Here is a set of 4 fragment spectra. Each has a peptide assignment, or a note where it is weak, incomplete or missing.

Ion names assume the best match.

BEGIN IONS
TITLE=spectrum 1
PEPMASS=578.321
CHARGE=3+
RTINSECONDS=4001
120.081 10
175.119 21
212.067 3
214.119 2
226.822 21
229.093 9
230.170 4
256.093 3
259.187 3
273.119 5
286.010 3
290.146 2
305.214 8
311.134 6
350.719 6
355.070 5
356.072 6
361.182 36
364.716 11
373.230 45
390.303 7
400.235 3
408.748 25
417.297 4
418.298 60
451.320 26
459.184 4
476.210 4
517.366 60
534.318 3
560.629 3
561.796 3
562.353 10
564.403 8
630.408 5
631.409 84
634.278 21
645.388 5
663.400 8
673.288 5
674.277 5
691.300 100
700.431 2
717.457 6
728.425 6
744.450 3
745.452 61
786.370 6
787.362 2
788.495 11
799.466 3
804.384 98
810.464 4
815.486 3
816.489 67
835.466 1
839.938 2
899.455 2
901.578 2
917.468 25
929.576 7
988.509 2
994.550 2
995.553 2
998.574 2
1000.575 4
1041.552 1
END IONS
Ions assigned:
- 175.119: y1
- 290.146: y2
- 361.182: y3
- 476.210: y4
- 634.278: y6
- 691.300: y7
- 804.384: y8
- 917.468: y9
- 988.509: y10
- 418.298: b1
- 517.366: b2
- 631.409: b3
- 745.452: b4
- 816.489: b5
- 929.576: b6
- 273.119: y2-NH3
- 459.184: y4-NH3
- 673.288: y7-H2O
- 674.277: y7-NH3
- 786.370: y8-H2O
- 787.362: y8-NH3
- 899.455: y9-H2O
- 728.425: b4-NH3
- 799.466: b5-NH3
- 390.303: a1
- 717.457: a4
- 788.495: a5
- 901.578: a6
- 214.119: internal VN
- 229.093: internal NN
- 305.214: cleaved tag
ID: (tmtpro)-LVNNAILGGTDADR
Certainty: 99%
Mods: a TMTpro tag on the N-terminus | Backbone bonds with an ion: 12 of 13 | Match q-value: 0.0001 | Protein match: Pyruvate dehydrogenase E1 component (ace, Q6MQR6) | Observed mass: 1731.941 Da | Residues whose order the peaks leave open: G9-T10

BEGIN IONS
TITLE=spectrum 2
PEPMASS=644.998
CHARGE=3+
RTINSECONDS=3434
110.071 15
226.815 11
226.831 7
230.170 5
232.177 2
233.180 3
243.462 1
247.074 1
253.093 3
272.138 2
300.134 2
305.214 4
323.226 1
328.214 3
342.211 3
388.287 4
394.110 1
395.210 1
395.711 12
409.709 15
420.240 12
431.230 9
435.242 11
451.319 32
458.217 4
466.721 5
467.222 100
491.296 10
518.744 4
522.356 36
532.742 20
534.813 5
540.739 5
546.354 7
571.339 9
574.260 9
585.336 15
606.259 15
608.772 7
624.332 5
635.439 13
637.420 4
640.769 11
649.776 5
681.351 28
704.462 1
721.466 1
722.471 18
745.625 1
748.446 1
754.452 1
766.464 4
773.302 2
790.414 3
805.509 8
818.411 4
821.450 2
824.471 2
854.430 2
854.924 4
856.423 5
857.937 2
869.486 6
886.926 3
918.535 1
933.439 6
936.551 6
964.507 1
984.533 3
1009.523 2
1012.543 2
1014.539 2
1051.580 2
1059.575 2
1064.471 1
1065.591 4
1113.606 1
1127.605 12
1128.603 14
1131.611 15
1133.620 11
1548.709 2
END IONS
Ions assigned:
- 451.319: y1
- 522.356: y2
- 635.439: y3
- 722.471: y4
- 420.240: b1
- 624.332: b3
- 681.351: b4
- 818.411: b5
- 409.709: b5^2
- 933.439: b6
- 467.222: b6^2
- 1064.471: b7
- 532.742: b7^2
- 606.259: b8^2
- 649.776: b9^2
- 704.462: y4-H2O
- 805.509: y5-CH4SO
- 936.551: y6-CH4SO
- 1051.580: y7-CH4SO
- 458.217: b6-H2O^2
- 640.769: b9-H2O^2
- 790.414: a5
- 247.074: internal DM
- 253.093: internal HD
- 394.110: internal DMM(ox)
- 110.071: imm. H
- 305.214: cleaved tag
ID: (tmtpro)-DFGGHDMM(ox)SLAK(tmtpro)
Certainty: 80%
Also possible: (tmtpro)-DFGGHDM(ox)MSLAK(tmtpro) (confidence 15%)
The fragments leave the site open.
Protein match: Pyruvate dehydrogenase E1 component (ace, Q6MQR6) | Observed mass: 1931.972 Da

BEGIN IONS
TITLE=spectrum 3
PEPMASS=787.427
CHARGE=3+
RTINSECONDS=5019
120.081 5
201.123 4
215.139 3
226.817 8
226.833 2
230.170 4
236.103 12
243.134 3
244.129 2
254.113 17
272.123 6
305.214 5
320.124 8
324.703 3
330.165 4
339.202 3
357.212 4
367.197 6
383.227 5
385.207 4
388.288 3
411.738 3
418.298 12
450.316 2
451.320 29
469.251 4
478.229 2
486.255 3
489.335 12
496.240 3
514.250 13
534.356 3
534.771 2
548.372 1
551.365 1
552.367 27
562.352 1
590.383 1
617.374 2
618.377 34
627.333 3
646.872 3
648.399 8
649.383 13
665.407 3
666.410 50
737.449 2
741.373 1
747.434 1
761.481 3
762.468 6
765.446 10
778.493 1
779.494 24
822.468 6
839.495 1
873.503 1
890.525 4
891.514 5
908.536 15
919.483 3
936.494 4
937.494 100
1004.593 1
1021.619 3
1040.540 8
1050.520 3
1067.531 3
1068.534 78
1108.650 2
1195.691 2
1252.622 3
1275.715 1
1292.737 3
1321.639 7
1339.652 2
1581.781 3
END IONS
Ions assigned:
- 451.320: y1
- 552.367: y2
- 666.410: y3
- 779.494: y4
- 908.536: y5
- 1021.619: y6
- 1108.650: y7
- 1195.691: y8
- 1292.737: y9
- 646.872: y9^2
- 418.298: b1
- 489.335: b2
- 618.377: b3
- 765.446: b4
- 822.468: b5
- 937.494: b6
- 1068.534: b7
- 1252.622: b9
- 1339.652: b10
- 1581.781: b12
- 534.356: y2-H2O
- 648.399: y3-H2O
- 649.383: y3-NH3
- 324.703: y3-H2O^2
- 761.481: y4-H2O
- 762.468: y4-NH3
- 890.525: y5-H2O
- 891.514: y5-NH3
- 1004.593: y6-NH3
- 1275.715: y9-NH3
- 747.434: b4-H2O
- 919.483: b6-H2O
- 1050.520: b7-H2O
- 1321.639: b10-H2O
- 590.383: a3
- 737.449: a4
- 1040.540: a7
- 201.123: internal SL
- 215.139: internal LE-CO
- 243.134: internal LE
- 254.113: internal PSS-H2O
- 272.123: internal PSS
- 320.124: internal FGD
- 330.165: internal SLE
- 385.207: internal PSSL
- 514.250: internal PSSLE
- 627.333: internal PSSLEI
- 120.081: imm. F
- 305.214: cleaved tag
ID: (tmtpro)-LAEFGDMPSSLEINTK(tmtpro)
Certainty: 99%
Mods: a TMTpro tag on the N-terminus and a TMTpro tag on K16 | Backbone bonds with an ion: 15 of 15 | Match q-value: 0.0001 | Protein match: Pyruvate dehydrogenase E1 component (ace, Q6MQR6) | Observed mass: 2359.259 Da | Residues whose order the peaks leave open: none

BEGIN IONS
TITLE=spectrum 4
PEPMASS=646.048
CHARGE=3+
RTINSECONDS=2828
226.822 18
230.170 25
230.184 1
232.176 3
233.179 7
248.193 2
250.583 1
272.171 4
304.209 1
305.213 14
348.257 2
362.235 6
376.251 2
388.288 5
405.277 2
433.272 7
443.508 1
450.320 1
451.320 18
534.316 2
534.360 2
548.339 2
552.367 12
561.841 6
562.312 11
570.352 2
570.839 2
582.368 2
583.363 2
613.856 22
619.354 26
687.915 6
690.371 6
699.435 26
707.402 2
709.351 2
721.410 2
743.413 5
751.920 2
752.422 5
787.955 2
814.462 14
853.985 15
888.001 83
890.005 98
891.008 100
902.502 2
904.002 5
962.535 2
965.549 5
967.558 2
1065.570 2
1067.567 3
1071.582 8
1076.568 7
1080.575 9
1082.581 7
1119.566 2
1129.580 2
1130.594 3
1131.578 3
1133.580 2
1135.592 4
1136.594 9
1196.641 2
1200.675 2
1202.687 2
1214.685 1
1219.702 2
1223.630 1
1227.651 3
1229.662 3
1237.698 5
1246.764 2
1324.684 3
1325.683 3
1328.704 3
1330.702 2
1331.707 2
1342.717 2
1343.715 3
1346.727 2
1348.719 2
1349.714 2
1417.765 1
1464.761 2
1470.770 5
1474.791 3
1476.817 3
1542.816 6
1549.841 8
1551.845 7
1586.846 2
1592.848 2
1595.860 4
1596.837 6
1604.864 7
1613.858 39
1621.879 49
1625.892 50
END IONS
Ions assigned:
- 451.320: y1
- 552.367: y2
- 699.435: y3
- 814.462: y4
- 1246.764: y5
- 687.915: y6^2
- 787.955: y8^2
- 362.235: b1
- 433.272: b2
- 562.312: b3
- 690.371: b4
- 561.841: b5^2
- 1237.698: b6
- 619.354: b6^2
- 743.413: b8^2
- 534.360: y2-H2O
- 1219.702: b6-H2O
- 405.277: a2
- 534.316: a3
- 305.213: cleaved tag
ID: (tmtpro)-GAEQK(tmtpro)DFTK(tmtpro)
Certainty: 99%
Mods: a TMTpro tag on the N-terminus, a TMTpro tag on K5 and a TMTpro tag on K9 | Backbone bonds with an ion: 8 of 8 | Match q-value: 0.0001 | Protein match: Pyruvate dehydrogenase E1 component (ace, Q6MQR6) | Observed mass: 1935.122 Da | Residues whose order the peaks leave open: none

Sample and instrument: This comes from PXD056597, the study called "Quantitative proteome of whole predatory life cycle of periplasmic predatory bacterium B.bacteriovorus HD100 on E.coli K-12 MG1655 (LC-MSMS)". Source organism: Bdellovibrio bacteriovorus HD100. Digested with trypsin. The measurements were made on Orbitrap Fusion Lumos.